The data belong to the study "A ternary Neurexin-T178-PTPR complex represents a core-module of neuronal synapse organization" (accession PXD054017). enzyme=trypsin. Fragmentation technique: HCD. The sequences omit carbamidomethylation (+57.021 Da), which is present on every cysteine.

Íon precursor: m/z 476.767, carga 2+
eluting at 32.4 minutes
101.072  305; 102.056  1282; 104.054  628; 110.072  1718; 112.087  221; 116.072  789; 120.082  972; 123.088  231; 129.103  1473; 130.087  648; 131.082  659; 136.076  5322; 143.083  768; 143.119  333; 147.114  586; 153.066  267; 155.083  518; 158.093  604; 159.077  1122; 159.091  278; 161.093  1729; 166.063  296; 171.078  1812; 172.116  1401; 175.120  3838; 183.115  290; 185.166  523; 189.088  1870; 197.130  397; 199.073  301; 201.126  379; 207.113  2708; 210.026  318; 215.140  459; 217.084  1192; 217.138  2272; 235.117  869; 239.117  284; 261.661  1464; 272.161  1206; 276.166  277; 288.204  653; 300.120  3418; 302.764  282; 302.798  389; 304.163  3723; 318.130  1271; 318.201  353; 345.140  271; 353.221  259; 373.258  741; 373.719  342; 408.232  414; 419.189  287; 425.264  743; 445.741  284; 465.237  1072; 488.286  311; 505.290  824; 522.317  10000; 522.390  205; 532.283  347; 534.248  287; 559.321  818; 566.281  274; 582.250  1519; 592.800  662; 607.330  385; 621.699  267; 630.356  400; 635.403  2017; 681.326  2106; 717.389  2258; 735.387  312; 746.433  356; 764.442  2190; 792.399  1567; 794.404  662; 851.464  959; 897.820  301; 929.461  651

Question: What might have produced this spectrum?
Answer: TSELPHLR
Est. probability: 99%

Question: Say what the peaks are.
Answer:
522.317 → y4
175.120 → y1
300.120 → b3-H2O
764.442 → y6
635.403 → y5
189.088 → b2
171.078 → b2-H2O
161.093 → a2
110.072 → imm H
261.661 → y4(2+)
102.056 → imm E
318.130 → b3
217.084 → internal-SE
505.290 → y4-NH3
425.264 → y3
288.204 → y2
158.093 → y1-NH3
408.232 → y3-NH3
746.433 → y6-H2O
318.201 → y5(2+)
373.719 → y6-H2O(2+)
199.073 → internal-SE-H2O
112.087 → imm R-NH3
Likely also present: TGLVYDER, charge 2, m/z 476.74; its peaks: b2 159.077, b3 272.161, y2 304.163, y3 419.189, y4 582.250, y5 681.326, y6 794.404